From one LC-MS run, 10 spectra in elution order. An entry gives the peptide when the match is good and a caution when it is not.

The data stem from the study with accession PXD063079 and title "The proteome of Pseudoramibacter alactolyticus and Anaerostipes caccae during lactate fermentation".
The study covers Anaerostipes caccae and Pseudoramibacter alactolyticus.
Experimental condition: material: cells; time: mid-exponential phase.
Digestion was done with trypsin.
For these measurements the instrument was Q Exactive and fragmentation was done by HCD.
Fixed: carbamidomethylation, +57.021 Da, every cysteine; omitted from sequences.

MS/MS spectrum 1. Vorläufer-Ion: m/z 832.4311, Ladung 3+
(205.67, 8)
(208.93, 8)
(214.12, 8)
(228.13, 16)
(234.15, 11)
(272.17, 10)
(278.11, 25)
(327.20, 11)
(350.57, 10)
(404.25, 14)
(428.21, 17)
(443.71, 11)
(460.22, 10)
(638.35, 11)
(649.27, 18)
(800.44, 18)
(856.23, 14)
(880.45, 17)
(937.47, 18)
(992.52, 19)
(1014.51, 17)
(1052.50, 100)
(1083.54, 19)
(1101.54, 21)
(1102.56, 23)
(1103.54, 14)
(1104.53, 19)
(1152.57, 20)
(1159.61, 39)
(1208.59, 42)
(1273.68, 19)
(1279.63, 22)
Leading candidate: NKSGSIVNVDSIAGVN[Deamidated]GGGGAAYVASK selected as M+2
Confidence in the match: fairly confident
Calculated monoisotopic mass: 2492.2507 Da; Observed mass: 2494.271 Da (M+2 peak)
Identified fragments: y2 = 234.15; y4 = 404.25; y6 = 638.35; y10 = 880.45; y11 = 937.47; y12 = 1052.50; y14 = 1208.59; y15 = 1279.63; b10 = 1014.51; b11 = 1101.54; b11-H2O = 1083.54; int. VN = 214.12; int. AGV = 228.13; int. IVN = 327.20; int. VNVD = 428.21

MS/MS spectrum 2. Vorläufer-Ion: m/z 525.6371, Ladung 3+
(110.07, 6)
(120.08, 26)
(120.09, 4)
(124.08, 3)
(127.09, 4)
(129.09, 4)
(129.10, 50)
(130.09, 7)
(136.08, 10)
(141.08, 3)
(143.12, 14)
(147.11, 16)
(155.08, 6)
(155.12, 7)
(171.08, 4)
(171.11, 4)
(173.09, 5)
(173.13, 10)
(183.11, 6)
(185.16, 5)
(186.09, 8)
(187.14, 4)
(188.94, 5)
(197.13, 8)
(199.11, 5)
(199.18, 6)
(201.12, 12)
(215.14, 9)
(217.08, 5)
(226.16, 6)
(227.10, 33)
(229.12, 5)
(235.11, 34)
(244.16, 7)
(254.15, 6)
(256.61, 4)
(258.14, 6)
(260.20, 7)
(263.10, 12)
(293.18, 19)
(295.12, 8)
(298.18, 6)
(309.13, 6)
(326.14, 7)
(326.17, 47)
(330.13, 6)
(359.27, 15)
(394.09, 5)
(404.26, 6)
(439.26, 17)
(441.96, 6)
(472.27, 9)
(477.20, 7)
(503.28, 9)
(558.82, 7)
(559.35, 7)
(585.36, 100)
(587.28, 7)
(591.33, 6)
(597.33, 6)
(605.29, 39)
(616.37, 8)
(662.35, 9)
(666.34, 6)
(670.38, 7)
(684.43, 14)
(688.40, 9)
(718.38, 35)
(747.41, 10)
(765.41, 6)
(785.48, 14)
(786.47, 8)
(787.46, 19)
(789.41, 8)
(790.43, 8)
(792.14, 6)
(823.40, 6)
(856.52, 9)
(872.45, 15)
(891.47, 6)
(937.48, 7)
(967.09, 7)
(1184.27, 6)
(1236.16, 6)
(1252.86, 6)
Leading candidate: KFEEAIATVPEVLK selected as M+1
Confidence in the match: confident
Calculated monoisotopic mass: 1572.8763 Da; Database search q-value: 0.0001; Observed mass: 1573.889 Da (M+1 peak)
Identified fragments: y1 = 147.11; y2 = 260.20; y3 = 359.27; y5 = 585.36; y5++ = 293.18; y6 = 684.43; y7 = 785.48; y8 = 856.52; b5 = 605.29; b6 = 718.38; b7 = 789.41; y1-H2O = 129.10; y1-NH3 = 130.09; b5-H2O = 587.28; b8-H2O = 872.45; int. TVP = 298.18; int. VPE = 326.17; int. EEA = 330.13; int. PEVL = 439.26; int. FEEA = 477.20; Imm-F = 120.08

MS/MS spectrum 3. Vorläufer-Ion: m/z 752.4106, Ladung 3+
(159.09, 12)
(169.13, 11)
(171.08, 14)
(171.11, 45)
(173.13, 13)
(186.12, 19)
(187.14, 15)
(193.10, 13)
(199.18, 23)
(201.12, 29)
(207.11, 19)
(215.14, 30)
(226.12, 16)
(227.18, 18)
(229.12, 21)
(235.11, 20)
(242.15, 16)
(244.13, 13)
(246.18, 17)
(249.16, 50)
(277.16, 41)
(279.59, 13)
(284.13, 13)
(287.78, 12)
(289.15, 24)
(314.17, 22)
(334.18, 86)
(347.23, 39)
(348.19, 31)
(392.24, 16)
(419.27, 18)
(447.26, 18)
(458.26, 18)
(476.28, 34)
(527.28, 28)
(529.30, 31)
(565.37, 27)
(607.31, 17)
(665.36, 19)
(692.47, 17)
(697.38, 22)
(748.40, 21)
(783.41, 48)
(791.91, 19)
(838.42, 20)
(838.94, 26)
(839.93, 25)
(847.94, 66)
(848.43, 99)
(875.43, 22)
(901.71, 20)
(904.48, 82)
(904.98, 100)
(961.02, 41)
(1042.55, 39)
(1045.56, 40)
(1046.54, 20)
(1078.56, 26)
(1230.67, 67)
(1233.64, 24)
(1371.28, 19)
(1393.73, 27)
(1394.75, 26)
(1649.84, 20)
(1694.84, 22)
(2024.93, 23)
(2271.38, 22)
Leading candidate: VAYLIEATYGKDQNLVETVK selected as M+1
Confidence in the match: confident
Calculated monoisotopic mass: 2253.1893 Da; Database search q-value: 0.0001; Observed mass: 2254.210 Da (M+1 peak)
Identified fragments: y2 = 246.18; y3 = 347.23; y4 = 476.28; y9 = 1045.56; y11 = 1230.67; y12 = 1393.73; y12++ = 697.38; y14++ = 783.41; y15 = 1694.84; y15++ = 847.94; y16++ = 904.48; y17++ = 961.02; y18++ = 1042.55; b2 = 171.11; b3 = 334.18; b4 = 447.26; y4-H2O = 458.26; y15-H2O++ = 838.94; a4 = 419.27; int. IEA = 314.17; int. AYL = 348.19; y15++ M+1 = 848.43; y16++ M+1 = 904.98

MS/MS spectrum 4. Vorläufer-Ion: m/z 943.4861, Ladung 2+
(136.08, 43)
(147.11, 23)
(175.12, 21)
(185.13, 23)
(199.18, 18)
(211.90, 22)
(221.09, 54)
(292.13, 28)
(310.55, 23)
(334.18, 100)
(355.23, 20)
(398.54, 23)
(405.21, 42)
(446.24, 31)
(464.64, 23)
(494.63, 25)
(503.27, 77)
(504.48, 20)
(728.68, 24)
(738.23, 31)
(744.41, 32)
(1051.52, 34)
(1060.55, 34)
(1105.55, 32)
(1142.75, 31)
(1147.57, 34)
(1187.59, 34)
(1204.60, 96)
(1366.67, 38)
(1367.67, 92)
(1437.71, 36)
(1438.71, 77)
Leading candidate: YGLIAYGSSLDQIGPMAK selected as M+2
Confidence in the match: tentative
Lower-ranked matches: YGLIAYGSSLDQ[Deamidated]IGPMAK selected as M+1 (doubtful)
Observed mass: 1884.958 Da (M+2 peak)
Identified fragments (best match): y1 = 147.11; y4 = 446.24; y5 = 503.27; y7 = 744.41; y13 = 1366.67; y14 = 1437.71; b2 = 221.09; b3 = 334.18; b14 = 1438.71; int. IA = 185.13; int. AYG = 292.13; int. GLIA = 355.23; int. IAYG = 405.21; Imm-Y = 136.08; y13 M+1 = 1367.67

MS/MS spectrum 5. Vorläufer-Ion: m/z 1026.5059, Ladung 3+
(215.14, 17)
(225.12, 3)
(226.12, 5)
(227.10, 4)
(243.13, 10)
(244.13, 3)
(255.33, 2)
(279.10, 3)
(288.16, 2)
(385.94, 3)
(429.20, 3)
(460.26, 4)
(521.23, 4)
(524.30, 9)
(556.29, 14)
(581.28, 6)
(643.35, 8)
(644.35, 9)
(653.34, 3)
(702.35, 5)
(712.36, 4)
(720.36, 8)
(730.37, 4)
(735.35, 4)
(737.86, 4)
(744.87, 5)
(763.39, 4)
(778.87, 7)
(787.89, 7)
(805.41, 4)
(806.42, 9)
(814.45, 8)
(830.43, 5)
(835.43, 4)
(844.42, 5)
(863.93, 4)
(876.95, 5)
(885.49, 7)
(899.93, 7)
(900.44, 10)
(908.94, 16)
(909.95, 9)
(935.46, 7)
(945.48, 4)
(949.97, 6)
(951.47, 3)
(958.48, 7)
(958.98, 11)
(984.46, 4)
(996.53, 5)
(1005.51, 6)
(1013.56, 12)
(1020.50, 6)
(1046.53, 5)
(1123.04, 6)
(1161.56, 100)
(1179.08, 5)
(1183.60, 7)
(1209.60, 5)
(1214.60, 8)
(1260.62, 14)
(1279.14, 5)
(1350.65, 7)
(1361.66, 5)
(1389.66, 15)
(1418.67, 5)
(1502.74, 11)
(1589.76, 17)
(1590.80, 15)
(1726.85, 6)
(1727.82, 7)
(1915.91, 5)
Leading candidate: EIYDKAIEM[Oxidation]QLHSLEVPEEYGGPGLSR selected as M+1
Confidence in the match: confident
Calculated monoisotopic mass: 3075.4859 Da; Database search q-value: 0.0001; Observed mass: 3076.496 Da (M+1 peak)
Identified fragments: y7 = 643.35; y8 = 806.42; y9 = 935.46; y11 = 1161.56; y11++ = 581.28; y12 = 1260.62; y13 = 1389.66; y14 = 1502.74; y15 = 1589.76; y16 = 1726.85; y16++ = 863.93; y21++ = 1179.08; y22++ = 1214.60; b2 = 243.13; b4 = 521.23; b6 = 720.36; b11 = 1350.65; b13++ = 787.89; b14++ = 844.42; b15++ = 908.94; b16++ = 958.48; b2-H2O = 225.12; b6-H2O = 702.35; b8-NH3 = 945.48; b12-H2O++ = 735.35; b13-H2O++ = 778.87; b14-H2O++ = 835.43; b15-H2O++ = 899.93; b15-NH3++ = 900.44; b16-NH3++ = 949.97; a2 = 215.14; p-NH3+++ = 1020.50; int. PE = 227.10; int. DK = 244.13; int. YD = 279.10; b16++ M+1 = 958.98

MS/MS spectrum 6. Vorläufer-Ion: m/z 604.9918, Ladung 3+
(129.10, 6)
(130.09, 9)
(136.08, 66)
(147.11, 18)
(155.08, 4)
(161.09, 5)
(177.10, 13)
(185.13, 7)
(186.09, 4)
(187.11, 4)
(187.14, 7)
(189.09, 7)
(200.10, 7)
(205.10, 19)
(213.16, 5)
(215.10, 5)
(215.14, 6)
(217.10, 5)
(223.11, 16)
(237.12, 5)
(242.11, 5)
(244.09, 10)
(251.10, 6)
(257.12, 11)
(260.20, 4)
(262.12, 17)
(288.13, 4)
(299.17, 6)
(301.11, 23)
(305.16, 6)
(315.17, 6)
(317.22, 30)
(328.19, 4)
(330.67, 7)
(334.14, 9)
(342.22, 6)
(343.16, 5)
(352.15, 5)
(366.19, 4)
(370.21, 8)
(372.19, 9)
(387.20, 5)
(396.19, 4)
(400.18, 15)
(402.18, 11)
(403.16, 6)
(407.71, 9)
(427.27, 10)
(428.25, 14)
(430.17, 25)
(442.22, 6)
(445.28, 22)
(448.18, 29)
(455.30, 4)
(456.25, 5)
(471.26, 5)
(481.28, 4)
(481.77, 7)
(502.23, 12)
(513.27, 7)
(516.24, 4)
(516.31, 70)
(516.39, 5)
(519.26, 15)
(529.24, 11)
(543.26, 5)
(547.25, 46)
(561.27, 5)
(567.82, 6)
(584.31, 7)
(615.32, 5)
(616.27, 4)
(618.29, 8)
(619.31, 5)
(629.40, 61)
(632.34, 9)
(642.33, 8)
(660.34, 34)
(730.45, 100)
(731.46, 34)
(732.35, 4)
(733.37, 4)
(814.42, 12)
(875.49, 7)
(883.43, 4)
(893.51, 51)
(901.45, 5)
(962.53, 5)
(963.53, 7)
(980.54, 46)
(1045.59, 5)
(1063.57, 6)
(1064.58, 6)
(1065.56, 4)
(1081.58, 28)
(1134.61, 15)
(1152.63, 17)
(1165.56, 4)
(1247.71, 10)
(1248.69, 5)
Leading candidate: FGGADVLATSYTLAQGIK selected as M+1
Confidence in the match: confident
Calculated monoisotopic mass: 1810.9465 Da; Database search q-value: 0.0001; Observed mass: 1811.954 Da (M+1 peak)
Identified fragments: y1 = 147.11; y2 = 260.20; y3 = 317.22; y4 = 445.28; y5 = 516.31; y6 = 629.40; y7 = 730.45; y8 = 893.51; y9 = 980.54; y10 = 1081.58; y11 = 1152.63; b2 = 205.10; b3 = 262.12; b5 = 448.18; b6 = 547.25; b7 = 660.34; y1-H2O = 129.10; y1-NH3 = 130.09; y4-H2O = 427.27; y4-NH3 = 428.25; y9-H2O = 962.53; y9-H2O++ = 481.77; y10-H2O = 1063.57; y11-H2O = 1134.61; y12-H2O = 1247.71; y12-NH3 = 1248.69; b5-H2O = 430.17; b6-H2O = 529.24; b7-H2O = 642.33; b10-H2O = 901.45; b12-H2O = 1165.56; a2 = 177.10; a6 = 519.26; int. TS-CO = 161.09; int. LA = 185.13; int. QG = 186.09; int. DV-CO = 187.11; int. TL-CO = 187.14; int. TS = 189.09; int. AQ = 200.10; int. VL = 213.16; int. DV = 215.10; int. TL = 215.14; int. SY-CO = 223.11; int. GAD = 244.09; int. SY = 251.10; int. AQG = 257.12; int. QGI = 299.17; int. GGAD = 301.11; int. DVL = 328.19; int. TSY-H2O = 334.14; int. GADV = 343.16; int. TSY = 352.15; int. LAQG = 370.21; Imm-Y = 136.08; y9-H2O M+1 = 963.53; y10-H2O M+1 = 1064.58

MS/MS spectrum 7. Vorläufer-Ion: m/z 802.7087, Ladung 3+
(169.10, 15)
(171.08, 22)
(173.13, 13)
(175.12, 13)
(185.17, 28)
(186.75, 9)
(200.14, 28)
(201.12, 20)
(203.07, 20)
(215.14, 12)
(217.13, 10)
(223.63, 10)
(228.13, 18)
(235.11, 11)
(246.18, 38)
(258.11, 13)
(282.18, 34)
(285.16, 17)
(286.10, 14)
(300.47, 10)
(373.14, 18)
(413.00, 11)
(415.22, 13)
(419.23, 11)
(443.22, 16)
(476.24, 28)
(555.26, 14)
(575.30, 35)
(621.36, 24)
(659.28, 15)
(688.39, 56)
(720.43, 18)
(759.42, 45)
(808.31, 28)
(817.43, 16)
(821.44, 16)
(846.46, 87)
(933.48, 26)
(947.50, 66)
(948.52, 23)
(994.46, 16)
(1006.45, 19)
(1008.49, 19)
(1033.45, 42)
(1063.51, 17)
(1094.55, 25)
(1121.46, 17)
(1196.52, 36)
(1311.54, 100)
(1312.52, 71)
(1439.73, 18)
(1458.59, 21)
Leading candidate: DSTSIERDEYDFTSALVDDVK selected as M+1
Confidence in the match: confident
Calculated monoisotopic mass: 2404.0918 Da; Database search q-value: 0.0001; Observed mass: 2405.104 Da (M+1 peak)
Identified fragments: y2 = 246.18; y4 = 476.24; y5 = 575.30; y6 = 688.39; y7 = 759.42; y8 = 846.46; y9 = 947.50; b2 = 203.07; b9 = 1033.45; b10 = 1196.52; b11 = 1311.54; b12 = 1458.59; y8-NH3++ = 415.22; b3-H2O = 286.10; b4-H2O = 373.14; int. SI-CO = 173.13; int. SI = 201.12

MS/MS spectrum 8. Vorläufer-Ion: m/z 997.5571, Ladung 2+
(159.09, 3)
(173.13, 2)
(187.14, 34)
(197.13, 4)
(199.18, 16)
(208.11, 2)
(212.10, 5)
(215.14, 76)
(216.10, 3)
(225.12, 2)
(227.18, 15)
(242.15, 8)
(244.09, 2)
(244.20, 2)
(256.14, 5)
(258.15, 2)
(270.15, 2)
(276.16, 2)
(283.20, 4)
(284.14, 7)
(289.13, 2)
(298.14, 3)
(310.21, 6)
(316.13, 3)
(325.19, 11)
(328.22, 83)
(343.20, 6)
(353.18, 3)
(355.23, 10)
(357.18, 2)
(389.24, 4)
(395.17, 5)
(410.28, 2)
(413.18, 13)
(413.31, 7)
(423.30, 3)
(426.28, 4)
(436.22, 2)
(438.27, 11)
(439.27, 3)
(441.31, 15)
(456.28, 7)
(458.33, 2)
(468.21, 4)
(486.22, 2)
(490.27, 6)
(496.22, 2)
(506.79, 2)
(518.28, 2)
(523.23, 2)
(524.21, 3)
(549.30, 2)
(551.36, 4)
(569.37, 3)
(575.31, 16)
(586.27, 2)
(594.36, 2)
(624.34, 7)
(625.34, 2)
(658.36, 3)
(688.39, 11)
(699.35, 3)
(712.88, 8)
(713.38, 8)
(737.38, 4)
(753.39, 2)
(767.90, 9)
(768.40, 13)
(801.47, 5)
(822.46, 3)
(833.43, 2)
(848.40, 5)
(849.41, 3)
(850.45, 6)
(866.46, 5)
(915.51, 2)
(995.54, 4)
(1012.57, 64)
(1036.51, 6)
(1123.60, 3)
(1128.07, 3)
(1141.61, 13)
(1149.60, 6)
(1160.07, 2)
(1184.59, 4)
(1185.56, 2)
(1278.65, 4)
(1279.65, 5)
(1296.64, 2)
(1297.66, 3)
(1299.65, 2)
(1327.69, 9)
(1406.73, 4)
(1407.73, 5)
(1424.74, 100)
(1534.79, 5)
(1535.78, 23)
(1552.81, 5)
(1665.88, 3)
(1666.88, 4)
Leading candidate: TILIQPWEPNLLGEIEK selected as M+1
Confidence in the match: confident
Calculated monoisotopic mass: 1992.0932 Da; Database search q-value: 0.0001; Observed mass: 1993.100 Da (M+1 peak)
Identified fragments: y2 = 276.16; y3 = 389.24; y4 = 518.28; y5 = 575.31; y6 = 688.39; y7 = 801.47; y9 = 1012.57; y9++ = 506.79; y10 = 1141.61; y11 = 1327.69; y12 = 1424.74; y12++ = 712.88; y13 = 1552.81; y14 = 1665.88; b2 = 215.14; b3 = 328.22; b4 = 441.31; b5 = 569.37; y2-H2O = 258.15; y9-NH3 = 995.54; y10-H2O = 1123.60; y12-H2O = 1406.73; y13-H2O = 1534.79; y13-NH3 = 1535.78; y13-H2O++ = 767.90; b2-H2O = 197.13; b3-H2O = 310.21; b4-H2O = 423.30; b5-H2O = 551.36; a2 = 187.14; a4 = 413.31; int. IL-CO = 199.18; int. PN = 212.10; int. IL = 227.18; int. IQ = 242.15; int. PW-CO = 256.14; int. PW = 284.14; int. WE = 316.13; int. PNL = 325.19; int. LIQ = 355.23; int. PWE-H2O = 395.17; int. PWE = 413.18; int. PNLL = 438.27; Imm-W = 159.09; y12++ M+1 = 713.38; y13-H2O++ M+1 = 768.40; y12-H2O M+1 = 1407.73; y14 M+1 = 1666.88

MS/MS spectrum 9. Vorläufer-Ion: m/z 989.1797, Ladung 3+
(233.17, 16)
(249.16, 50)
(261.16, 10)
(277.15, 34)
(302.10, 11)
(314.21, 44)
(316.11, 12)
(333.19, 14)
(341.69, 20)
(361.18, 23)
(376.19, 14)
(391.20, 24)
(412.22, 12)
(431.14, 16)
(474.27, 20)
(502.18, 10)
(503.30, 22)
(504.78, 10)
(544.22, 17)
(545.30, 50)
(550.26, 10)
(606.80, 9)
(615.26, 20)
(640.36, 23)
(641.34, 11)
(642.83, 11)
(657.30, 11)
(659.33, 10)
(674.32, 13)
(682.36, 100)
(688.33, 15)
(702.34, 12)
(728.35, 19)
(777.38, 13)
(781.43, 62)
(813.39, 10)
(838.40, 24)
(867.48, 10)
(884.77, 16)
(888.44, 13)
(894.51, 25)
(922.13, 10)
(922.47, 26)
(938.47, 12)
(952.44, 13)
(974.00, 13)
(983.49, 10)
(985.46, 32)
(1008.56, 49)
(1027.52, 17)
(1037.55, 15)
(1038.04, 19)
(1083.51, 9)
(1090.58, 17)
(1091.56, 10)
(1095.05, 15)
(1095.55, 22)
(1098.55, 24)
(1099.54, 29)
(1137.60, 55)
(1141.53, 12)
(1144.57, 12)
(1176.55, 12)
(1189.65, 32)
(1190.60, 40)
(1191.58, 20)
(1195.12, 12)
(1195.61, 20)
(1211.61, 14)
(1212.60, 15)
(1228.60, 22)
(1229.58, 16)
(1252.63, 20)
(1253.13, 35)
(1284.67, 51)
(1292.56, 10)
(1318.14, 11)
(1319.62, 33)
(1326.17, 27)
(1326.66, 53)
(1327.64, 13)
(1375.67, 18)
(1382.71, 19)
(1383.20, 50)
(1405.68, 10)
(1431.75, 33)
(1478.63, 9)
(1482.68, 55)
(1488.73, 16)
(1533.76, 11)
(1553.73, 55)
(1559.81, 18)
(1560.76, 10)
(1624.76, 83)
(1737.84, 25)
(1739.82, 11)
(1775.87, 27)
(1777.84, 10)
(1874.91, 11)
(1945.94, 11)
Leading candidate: TVLFDTVDKAVSEQFFENLVHALGER selected as M+1
Confidence in the match: confident
Calculated monoisotopic mass: 2963.5029 Da; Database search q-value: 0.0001; Observed mass: 2964.517 Da (M+1 peak)
Identified fragments: y3 = 361.18; y4 = 474.27; y5 = 545.30; y6 = 682.36; y6++ = 341.69; y7 = 781.43; y8 = 894.51; y9 = 1008.56; y9++ = 504.78; y10 = 1137.60; y11 = 1284.67; y11++ = 642.83; y12 = 1431.75; y13 = 1559.81; y15 = 1775.87; y15++ = 888.44; y18++ = 1037.55; y19++ = 1095.05; y20++ = 1144.57; y21++ = 1195.12; y22++ = 1252.63; y23++ = 1326.17; y24++ = 1382.71; y24+++ = 922.13; b3 = 314.21; b10 = 1090.58; b11 = 1189.65; b6-H2O = 659.33; int. LFD = 376.19; y24+++ M+1 = 922.47; y19++ M+1 = 1095.55; y22++ M+1 = 1253.13; y23++ M+1 = 1326.66; y24++ M+1 = 1383.20

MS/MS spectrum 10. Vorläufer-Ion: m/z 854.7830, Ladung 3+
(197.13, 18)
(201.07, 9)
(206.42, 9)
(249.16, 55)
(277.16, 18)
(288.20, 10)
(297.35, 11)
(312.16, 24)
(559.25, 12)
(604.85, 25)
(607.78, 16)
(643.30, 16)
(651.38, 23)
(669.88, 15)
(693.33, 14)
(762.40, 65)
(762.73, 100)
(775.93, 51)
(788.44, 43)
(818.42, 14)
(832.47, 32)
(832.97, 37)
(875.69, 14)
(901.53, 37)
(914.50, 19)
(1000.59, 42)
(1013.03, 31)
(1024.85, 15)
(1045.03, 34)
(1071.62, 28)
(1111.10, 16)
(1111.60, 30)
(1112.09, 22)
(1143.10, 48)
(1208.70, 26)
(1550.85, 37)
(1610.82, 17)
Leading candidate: YLPVDM[Oxidation]YIGGVEHAVLHLLYSR selected as M+1
Confidence in the match: fairly confident
Calculated monoisotopic mass: 2560.3148 Da; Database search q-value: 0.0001; Observed mass: 2561.327 Da (M+1 peak)
Identified fragments: y5 = 651.38; y6 = 788.44; y7 = 901.53; y8 = 1000.59; y9 = 1071.62; y10 = 1208.70; y10++ = 604.85; y14 = 1550.85; y14++ = 775.93; y15++ = 832.47; y18++ = 1045.03; y20++ = 1143.10; y20+++ = 762.40; b2 = 277.16; y18-CH4SO++ = 1013.03; a2 = 249.16; int. PV = 197.13; int. PVD = 312.16; y20+++ M+1 = 762.73; y15++ M+1 = 832.97